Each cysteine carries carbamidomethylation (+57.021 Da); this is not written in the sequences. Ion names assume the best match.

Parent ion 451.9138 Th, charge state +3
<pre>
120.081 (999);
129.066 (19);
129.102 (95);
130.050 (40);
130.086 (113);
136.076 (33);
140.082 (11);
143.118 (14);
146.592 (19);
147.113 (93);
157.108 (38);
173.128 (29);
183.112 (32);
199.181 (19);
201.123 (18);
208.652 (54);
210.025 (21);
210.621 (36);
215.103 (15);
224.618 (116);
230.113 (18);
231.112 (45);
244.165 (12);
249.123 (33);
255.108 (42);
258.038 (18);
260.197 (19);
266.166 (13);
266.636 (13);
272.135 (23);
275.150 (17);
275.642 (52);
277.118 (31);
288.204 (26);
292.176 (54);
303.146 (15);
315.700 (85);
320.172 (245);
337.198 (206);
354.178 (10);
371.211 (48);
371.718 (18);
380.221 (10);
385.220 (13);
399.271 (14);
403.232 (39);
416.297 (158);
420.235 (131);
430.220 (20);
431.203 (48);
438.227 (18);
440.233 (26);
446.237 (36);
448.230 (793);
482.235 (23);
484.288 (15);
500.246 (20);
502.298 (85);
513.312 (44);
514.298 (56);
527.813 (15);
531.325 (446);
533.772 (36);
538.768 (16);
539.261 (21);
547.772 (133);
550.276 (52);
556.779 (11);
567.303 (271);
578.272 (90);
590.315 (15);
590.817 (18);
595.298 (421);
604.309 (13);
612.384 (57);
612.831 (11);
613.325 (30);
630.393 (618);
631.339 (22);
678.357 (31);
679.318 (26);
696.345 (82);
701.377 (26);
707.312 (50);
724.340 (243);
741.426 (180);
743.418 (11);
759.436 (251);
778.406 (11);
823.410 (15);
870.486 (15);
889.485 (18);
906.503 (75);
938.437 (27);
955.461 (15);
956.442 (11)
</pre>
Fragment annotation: 120.08 is imm F, 129.10 is y1-H2O, 130.09 is y1-NH3, 136.08 is imm Y, 147.11 is y1, 208.65 is y3 2+, 215.10 is int(VD), 224.62 is b3 2+, 249.12 is int(FE-CO), 260.20 is y2, 266.17 is y4 2+, 272.14 is int(DR), 277.12 is int(FE), 292.18 is a2, 303.15 is b2-NH3, 315.70 is y5 2+, 320.17 is b2, 380.22 is y6 2+, 385.22 is int(DRI), 399.27 is y3-NH3, 416.30 is y3, 420.24 is a3, 430.22 is b3-H2O, 431.20 is b3-NH3, 446.24 is parent-NH3 3+, 448.23 is b3, 484.29 is int(VDRI), 500.25 is int(EVDR), 513.31 is y4-H2O, 514.30 is y4-NH3, 531.33 is y4, 538.77 is b8-H2O 2+, 539.26 is b8-NH3 2+, 547.77 is b8 2+, 567.30 is a4, 578.27 is b4-NH3, 590.32 is y9-H2O 2+, 590.82 is y9-H2O 2+ M+1, 595.30 is b4, 604.31 is b9 2+, 612.38 is y5-H2O, 630.39 is y5, 696.35 is a5, 707.31 is b5-NH3, 724.34 is b5, 741.43 is y6-H2O, 759.44 is y6, 823.41 is b6, 889.49 is y7-NH3, 906.50 is y7, 938.44 is b7
Proposed peptide: RYQFEVDRIK
Confidence: very strong, 99%
Also possible: none close
PTMs: none | Molecular formula: C61H96N18O17 | Calculated mass: 1352.7201 Da | Precursor mass error: -0.4 ppm | Bonds covered: 8 of 9 | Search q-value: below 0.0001 | Protein match: Kinesin-like protein (LOC113504608, A0A7E5WR31) | Taxon: Trichoplusia ni | Order not shown by the fragments: R1-Y2

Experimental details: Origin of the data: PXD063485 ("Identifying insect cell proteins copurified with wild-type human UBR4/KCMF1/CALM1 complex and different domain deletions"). The sample originates from Trichoplusia ni. Recorded for this sample: strain: High Five cells; material: purified recombinant human UBR4/KCMF1/CALM1 complex with copurified insect proteins; extract: HisTrap affinity and size-exclusion purification. The peptides result from digestion with trypsin. Tandem mass spectra were obtained on Orbitrap Exploris 480 by means of HCD fragmentation.